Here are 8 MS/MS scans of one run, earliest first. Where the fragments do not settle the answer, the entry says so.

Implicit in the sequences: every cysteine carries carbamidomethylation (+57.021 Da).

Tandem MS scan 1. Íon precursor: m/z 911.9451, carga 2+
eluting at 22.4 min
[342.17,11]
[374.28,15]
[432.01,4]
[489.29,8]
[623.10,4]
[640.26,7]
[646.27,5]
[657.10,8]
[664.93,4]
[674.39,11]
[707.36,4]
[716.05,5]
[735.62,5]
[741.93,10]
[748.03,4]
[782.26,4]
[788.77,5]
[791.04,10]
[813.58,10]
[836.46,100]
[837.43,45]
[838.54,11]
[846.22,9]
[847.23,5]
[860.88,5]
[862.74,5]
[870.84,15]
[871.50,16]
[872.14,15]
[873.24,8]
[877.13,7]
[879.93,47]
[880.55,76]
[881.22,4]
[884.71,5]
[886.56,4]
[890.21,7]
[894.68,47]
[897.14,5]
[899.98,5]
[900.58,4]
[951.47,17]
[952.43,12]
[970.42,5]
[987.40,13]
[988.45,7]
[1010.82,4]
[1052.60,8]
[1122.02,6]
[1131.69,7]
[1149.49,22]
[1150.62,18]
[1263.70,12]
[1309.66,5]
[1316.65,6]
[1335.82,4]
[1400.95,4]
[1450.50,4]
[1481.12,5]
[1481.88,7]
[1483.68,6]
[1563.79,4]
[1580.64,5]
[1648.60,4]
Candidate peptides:
#1 NQVAM[Oxidation]NPTN[Deamidated]TVFDAKR	confident
Calculated mass: 1821.8679 Da; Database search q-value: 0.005
Annotation: 374.28 y(3), 489.29 y(4), 836.46 y(7), 951.47 y(8), 1052.60 y(9), 1149.49 y(10), 1263.70 y(11), 1580.64 y(14), 791.04 y(14)(2+), 342.17 b(3), 674.39 b(6), 987.40 b(9), 1131.69 y(10)-18, 1563.79 y(14)-17, 970.42 b(9)-17, 1316.65 b(12)-18, 646.27 a(6), 837.43 y(7) 13C, 952.43 y(8) 13C, 988.45 b(9) 13C, 1150.62 y(10) 13C

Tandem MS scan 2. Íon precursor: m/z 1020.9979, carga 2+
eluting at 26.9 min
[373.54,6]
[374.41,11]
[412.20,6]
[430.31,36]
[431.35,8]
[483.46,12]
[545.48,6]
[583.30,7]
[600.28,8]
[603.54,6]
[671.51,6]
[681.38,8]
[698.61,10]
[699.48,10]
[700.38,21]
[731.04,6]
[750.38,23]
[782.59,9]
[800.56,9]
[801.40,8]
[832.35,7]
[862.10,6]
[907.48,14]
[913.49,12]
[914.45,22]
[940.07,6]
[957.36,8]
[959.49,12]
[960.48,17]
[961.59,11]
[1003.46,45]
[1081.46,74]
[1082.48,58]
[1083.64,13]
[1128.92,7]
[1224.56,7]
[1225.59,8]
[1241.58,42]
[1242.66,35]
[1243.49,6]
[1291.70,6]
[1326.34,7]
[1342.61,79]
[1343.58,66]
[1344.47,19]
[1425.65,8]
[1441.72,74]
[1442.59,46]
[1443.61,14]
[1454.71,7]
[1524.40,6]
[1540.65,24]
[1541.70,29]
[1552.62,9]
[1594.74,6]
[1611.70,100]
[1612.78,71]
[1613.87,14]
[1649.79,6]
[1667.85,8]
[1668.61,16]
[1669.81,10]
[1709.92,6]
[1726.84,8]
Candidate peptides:
#1 KVSN[Deamidated]AVVTCPAYFNDAQR	probable
Calculated mass: 2039.9735 Da; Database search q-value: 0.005
Annotation: 374.41 y(3), 750.38 y(6), 913.49 y(7), 1081.46 y(9), 1241.58 y(10), 1342.61 y(11), 1441.72 y(12), 1540.65 y(13), 1611.70 y(14), 1726.84 y(15), 907.48 y(16)(2+), 430.31 b(4), 600.28 b(6), 699.48 b(7), 800.56 b(8), 960.48 b(9), 1291.70 b(12), 1667.85 b(15), 1224.56 y(10)-17, 1594.74 y(14)-17, 1709.92 y(15)-17, 412.20 b(4)-18, 583.30 b(6)-17, 681.38 b(7)-18, 782.59 b(8)-18, 1649.79 b(15)-18, 671.51 a(7), 431.35 b(4) 13C, 961.59 b(9) 13C, 1082.48 y(9) 13C, 1242.66 y(10) 13C, 1343.58 y(11) 13C, 1442.59 y(12) 13C, 1612.78 y(14) 13C

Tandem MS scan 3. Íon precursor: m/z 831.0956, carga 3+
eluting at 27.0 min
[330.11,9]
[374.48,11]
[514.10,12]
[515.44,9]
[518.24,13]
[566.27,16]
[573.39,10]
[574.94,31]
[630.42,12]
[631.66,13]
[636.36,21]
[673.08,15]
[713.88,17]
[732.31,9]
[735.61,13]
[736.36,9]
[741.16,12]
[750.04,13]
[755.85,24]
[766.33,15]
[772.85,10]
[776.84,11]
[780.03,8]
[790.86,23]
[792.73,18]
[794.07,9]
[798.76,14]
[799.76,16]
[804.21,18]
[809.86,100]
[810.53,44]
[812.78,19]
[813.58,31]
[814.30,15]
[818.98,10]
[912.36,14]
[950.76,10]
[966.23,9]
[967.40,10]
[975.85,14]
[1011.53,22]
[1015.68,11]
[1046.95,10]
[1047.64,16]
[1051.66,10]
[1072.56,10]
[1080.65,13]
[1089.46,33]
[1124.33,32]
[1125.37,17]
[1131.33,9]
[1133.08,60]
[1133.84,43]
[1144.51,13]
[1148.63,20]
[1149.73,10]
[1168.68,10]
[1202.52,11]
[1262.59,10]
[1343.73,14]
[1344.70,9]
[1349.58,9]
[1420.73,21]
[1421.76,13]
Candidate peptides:
#1 LIGDAAKN[Deamidated]QVAM[Oxidation]NPTNTVFDAKR	possible
#2 LIGDAAKNQ[Deamidated]VAM[Oxidation]NPTNTVFDAKR	unlikely
#3 LIGDAAKNQVAM[Oxidation]N[Deamidated]PTNTVFDAKR	unlikely
Annotation (best match): 636.36 y(5), 735.61 y(6), 1051.66 y(9), 1148.63 y(10), 574.94 y(10)(2+), 1262.59 y(11), 741.16 y(13)(2+), 790.86 y(14)(2+), 975.85 y(17)(2+), 1046.95 y(19)(2+), 1133.08 y(21)(2+), 755.85 y(21)(3+), 1343.73 b(13), 1124.33 y(21)-18(2+), 766.33 b(8)-18, 912.36 b(9) or y(16)(2+), 1011.53 b(10) or y(18)(2+), 1149.73 y(10) 13C, 1344.70 b(13) 13C

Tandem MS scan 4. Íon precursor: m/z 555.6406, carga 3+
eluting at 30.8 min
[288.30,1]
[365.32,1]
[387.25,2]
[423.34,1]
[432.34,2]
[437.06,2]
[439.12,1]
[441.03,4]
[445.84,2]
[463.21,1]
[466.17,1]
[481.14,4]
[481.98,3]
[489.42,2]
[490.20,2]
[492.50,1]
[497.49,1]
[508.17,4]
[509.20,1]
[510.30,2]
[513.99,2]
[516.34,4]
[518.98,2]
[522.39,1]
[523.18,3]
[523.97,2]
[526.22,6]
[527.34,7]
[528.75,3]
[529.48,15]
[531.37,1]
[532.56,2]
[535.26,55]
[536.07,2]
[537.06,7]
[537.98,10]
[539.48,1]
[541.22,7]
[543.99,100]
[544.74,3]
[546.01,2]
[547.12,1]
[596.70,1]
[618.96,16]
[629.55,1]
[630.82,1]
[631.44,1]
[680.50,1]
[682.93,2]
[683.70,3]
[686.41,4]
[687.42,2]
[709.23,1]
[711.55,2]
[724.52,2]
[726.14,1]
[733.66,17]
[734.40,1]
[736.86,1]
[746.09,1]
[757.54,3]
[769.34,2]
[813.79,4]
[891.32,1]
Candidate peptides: unassigned

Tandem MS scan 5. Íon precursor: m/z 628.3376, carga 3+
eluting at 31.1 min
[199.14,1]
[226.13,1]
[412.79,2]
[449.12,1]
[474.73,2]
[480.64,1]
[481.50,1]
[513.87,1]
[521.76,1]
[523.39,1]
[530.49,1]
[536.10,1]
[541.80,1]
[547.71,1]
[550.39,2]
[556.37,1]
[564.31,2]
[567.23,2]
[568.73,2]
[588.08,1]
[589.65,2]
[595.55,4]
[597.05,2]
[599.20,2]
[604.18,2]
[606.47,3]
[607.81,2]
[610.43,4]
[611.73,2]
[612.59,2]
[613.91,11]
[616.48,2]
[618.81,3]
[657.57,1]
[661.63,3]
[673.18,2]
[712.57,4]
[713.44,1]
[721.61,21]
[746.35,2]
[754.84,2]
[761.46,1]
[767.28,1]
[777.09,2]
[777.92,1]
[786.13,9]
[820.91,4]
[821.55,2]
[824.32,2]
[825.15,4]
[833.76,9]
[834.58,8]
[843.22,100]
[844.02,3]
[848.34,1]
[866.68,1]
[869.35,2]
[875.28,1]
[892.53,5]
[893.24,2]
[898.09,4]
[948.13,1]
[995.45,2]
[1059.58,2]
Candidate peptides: none found

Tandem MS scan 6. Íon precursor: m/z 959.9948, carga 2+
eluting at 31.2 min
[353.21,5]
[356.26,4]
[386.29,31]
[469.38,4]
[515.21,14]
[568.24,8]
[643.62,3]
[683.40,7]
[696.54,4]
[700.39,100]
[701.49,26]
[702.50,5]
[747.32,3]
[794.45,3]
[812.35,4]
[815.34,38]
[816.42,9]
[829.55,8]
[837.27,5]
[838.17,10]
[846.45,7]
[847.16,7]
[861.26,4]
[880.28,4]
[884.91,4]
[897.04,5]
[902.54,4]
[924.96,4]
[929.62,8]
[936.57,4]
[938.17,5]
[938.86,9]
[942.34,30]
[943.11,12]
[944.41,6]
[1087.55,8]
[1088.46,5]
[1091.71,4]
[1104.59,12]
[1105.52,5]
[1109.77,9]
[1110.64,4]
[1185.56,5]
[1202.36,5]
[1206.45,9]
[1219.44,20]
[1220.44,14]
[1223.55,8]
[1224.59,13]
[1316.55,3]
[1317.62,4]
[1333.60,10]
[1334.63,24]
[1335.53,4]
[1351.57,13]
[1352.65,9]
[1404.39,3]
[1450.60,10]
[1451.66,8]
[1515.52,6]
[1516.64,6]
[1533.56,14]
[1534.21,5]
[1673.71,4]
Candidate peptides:
#1 VQQLVQNFFN[Deamidated]GKEPNR	confident
Calculated mass: 1917.9697 Da; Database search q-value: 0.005
Annotation: 386.29 y(3), 515.21 y(4), 700.39 y(6), 815.34 y(7), 1109.77 y(9), 1223.55 y(10), 1351.57 y(11), 1450.60 y(12), 846.45 y(14)(2+), 356.26 b(3), 469.38 b(4), 568.24 b(5), 696.54 b(6), 1104.59 b(9), 1219.44 b(10), 1533.56 b(13), 683.40 y(6)-17, 944.41 y(8)-18, 1206.45 y(10)-17, 1333.60 y(11)-18, 1334.63 y(11)-17, 1673.71 y(14)-18, 1087.55 b(9)-17, 701.49 y(6) 13C, 816.42 y(7) 13C, 1088.46 b(9)-17 13C, 1105.52 b(9) 13C, 1110.64 y(9) 13C, 1220.44 b(10) 13C, 1335.53 y(11)-17 13C, 1352.65 y(11) 13C, 1451.66 y(12) 13C

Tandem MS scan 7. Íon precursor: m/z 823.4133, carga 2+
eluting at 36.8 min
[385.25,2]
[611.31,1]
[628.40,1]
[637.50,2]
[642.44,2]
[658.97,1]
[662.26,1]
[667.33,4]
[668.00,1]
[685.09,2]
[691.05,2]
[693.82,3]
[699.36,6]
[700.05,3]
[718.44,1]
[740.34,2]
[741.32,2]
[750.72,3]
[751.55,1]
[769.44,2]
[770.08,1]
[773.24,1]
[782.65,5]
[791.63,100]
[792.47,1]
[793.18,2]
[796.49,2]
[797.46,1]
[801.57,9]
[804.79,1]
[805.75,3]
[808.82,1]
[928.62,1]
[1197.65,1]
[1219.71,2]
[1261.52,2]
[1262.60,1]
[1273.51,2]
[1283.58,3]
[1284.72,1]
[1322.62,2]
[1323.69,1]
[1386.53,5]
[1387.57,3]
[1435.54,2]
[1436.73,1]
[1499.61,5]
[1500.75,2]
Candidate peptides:
#1 TFNPEEISSM[Oxidation]VLLK with a sodium ion in place of a proton (+21.982 Da) (unlocalised)	possible
Annotation: 1283.58 y(11), 642.44 y(11)(2+), 699.36 y(12)(2+), 1273.51 b(11), 1386.53 b(12), 1499.61 b(13), 1284.72 y(11) 13C, 1387.57 b(12) 13C, 1500.75 b(13) 13C

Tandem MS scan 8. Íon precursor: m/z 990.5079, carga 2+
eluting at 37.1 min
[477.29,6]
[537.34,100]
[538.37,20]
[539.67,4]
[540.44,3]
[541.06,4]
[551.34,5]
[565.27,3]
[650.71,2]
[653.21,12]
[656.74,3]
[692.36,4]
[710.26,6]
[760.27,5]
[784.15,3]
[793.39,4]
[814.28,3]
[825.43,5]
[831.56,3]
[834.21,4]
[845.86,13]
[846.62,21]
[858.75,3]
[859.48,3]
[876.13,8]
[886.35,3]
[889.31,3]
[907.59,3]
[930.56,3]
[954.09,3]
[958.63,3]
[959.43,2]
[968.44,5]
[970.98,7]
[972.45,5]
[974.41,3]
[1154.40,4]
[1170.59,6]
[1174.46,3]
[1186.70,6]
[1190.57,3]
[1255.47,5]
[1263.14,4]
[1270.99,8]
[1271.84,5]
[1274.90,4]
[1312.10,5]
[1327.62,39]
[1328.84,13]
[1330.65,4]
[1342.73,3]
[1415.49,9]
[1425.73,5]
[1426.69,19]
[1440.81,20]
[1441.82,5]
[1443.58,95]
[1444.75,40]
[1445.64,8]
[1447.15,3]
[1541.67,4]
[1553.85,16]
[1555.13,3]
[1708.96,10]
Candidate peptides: unassigned

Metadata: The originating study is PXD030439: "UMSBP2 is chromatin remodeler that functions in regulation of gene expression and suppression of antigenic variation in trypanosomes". Species of origin: Trypanosoma brucei. Sample conditions: material: cell lysate; treatment: affinity pull-down with TbUMSBP2 bait; extract: high-salt eluate, SDS-PAGE gel band, tryptic digest. Protease: trypsin. Measured on LTQ Orbitrap (CID). Fragments were measured at unit resolution, so match them within 0.5 m/z.